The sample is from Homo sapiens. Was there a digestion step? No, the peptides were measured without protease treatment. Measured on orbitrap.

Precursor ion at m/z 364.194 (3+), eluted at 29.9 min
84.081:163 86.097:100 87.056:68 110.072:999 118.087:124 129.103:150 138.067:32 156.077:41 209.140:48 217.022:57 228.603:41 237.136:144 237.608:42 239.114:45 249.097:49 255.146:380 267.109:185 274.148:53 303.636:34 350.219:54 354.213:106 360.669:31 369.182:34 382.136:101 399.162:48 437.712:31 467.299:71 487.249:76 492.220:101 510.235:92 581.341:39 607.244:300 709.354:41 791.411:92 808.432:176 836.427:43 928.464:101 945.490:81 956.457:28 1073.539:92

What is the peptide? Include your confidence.
HEDKNLVHV (prob. 99%)

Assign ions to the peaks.
m/z 118.09: y1
m/z 255.15: y2
m/z 354.21: y3
m/z 467.30: y4
m/z 581.34: y5
m/z 267.11: b2
m/z 382.14: b3
m/z 510.24: b4
m/z 369.18: b6^2+
m/z 836.43: b7
m/z 487.25: b8^2+
m/z 237.14: y2-H2O
m/z 249.10: b2-H2O
m/z 492.22: b4-H2O
m/z 607.24: b5-NH3
m/z 303.64: b5-H2O^2+
m/z 360.67: b6-NH3^2+
m/z 956.46: b8-NH3
m/z 239.11: a2
m/z 808.43: a7
m/z 350.22: LVH internal
m/z 84.08: imm K-NH3
m/z 86.10: imm L/I
m/z 87.06: imm N
m/z 110.07: imm H

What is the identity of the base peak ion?
m/z 110.072 is identified as imm H, representing the immonium ion of histidine.

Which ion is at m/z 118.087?
The signal at m/z 118.087 corresponds to y1, namely the last residue (V), charge 1+.

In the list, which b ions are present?
b2, b3, b4, b6, b7 and b8.

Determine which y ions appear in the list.
y1, y2, y3, y4 and y5.